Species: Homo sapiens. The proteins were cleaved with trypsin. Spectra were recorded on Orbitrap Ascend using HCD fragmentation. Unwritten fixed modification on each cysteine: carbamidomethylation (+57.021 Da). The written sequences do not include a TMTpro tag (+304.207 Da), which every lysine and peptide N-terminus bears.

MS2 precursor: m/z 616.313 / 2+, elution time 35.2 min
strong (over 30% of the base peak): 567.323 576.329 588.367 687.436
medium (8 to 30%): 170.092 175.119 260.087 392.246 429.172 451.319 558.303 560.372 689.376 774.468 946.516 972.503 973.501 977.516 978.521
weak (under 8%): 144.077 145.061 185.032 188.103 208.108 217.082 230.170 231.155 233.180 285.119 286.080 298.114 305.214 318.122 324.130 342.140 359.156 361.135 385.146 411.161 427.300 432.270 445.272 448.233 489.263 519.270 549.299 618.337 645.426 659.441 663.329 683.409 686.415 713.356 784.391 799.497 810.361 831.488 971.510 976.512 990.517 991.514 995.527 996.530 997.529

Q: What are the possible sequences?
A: GT[+79.9663]AVAICR (0.99)

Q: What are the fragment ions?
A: 567.323 prec-H3PO4(2+) | 689.376 y6 | 175.119 y1 | 445.272 b2-H3PO4 | 519.270 y4 | 318.122 y2-NH3 | 686.415 b5-H3PO4 | 713.356 b4 | 799.497 b6-H3PO4 | 305.214 whole tag | 784.391 b5 | 618.337 y5 | 448.233 y3

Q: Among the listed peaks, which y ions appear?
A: y1, y3, y4, y5 and y6.

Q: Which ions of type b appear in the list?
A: b4 and b5.